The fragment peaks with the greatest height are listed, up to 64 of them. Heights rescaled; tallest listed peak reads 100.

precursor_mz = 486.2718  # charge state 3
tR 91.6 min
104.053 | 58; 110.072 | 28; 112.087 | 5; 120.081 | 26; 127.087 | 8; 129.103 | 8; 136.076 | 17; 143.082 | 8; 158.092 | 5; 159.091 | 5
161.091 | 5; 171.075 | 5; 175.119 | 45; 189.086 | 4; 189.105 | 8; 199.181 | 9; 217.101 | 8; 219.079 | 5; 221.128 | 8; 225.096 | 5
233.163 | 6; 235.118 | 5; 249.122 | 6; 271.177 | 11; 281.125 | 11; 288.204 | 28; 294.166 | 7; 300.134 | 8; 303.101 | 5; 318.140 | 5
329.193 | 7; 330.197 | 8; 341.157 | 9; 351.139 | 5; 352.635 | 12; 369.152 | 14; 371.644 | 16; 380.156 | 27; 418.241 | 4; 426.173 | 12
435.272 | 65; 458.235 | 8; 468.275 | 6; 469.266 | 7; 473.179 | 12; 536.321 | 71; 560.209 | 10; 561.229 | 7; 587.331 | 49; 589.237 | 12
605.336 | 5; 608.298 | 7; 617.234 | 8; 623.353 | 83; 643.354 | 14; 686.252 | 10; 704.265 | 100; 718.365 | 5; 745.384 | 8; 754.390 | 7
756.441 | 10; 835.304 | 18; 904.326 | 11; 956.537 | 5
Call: LCAAAASILGKPADR (confident)
PTMs: none | Chemical formula: C62H109N19O19S | Monoisotopic mass: 1455.7868 Da | Intensity explained: 17% | Bond coverage: 6 of 14 | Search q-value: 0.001 | Order taken from the database: L1-C2, A3-S7, G10-K11, P12-D14
Assigned peaks:
| m/z | ion |
|---|---|
| 175.12 | y1 |
| 458.24 | y4 |
| 643.35 | y6 |
| 756.44 | y7 |
| 435.27 | y8 2+ |
| 217.10 | b2 |
| 158.09 | y1-NH3 |
| 189.11 | a2 |
| 112.09 | imm. R-NH3 |

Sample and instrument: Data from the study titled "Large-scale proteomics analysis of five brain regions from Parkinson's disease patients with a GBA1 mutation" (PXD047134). The biological source of the sample is Homo sapiens. Conditions of this sample: material: brain tissue; clinical group: idiopathic Parkinson's disease. The sample was digested using trypsin. MS2 spectra: HCD, acquired on Q Exactive HF.